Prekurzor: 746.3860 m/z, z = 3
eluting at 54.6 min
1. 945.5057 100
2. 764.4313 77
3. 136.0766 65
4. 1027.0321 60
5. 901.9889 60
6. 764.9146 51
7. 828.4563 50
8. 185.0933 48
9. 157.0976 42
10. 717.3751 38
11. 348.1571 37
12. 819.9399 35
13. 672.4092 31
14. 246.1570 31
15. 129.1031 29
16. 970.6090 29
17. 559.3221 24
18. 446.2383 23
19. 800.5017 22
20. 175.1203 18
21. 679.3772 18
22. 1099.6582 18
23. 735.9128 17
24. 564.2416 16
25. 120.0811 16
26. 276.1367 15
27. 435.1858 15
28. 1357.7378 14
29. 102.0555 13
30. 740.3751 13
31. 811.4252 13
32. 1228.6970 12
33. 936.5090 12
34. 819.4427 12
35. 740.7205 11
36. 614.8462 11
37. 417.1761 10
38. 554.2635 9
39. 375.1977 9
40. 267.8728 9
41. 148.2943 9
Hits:
* SPYSFQGLEEEGLKLLAEAR (confidence 0.90)
PTMs: none; Formula: C100H157N25O33; Monoisotopic mass: 2236.1376 Da; Precursor mass error: -0.6 ppm; Explained intensity: 88%; Measured neutral mass: 2236.136 Da; Residues the ladder does not order: G12-L13
Matched peaks: immonium E = 102.0555, immonium F = 120.0811, immonium Y = 136.0766, a2+ = 157.0976, y1+ = 175.1203, b2+ = 185.0933, y2+ = 246.1570, internal FQ = 276.1367, b3+ = 348.1571, y3+ = 375.1977, b4-H2O+ = 417.1761, b4+ = 435.1858, y4+ = 446.2383, y5+ = 559.3221, b5-H2O+ = 564.2416, y11++ = 614.8462, y6+ = 672.4092, y12++ = 679.3772, y19+++ = 717.3751, y13++ = 735.9128, prec-NH3+++ = 740.7205, y14++ = 764.4313, y7+ = 800.5017, y15-H2O++ = 819.4427, y15-NH3++ = 819.9399, y15++ = 828.4563, y16++ = 901.9889, y17-H2O++ = 936.5090, y17++ = 945.5057, y9+ = 970.6090, y18++ = 1027.0321, y10+ = 1099.6582, y11+ = 1228.6970, y12+ = 1357.7378

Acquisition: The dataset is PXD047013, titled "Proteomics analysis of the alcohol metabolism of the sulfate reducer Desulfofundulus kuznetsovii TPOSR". Sampled organism(s): Desulfofundulus sp. TPOSR. Sample conditions: strain: TPOSR (DSM 110707); genome: GCF_011393055.1; material: cells; treatment: lactate (20 mM) as electron donor; time: mid-exponential phase. Cleavage enzyme: trypsin. Spectra were recorded on Orbitrap Exploris 480 using HCD fragmentation.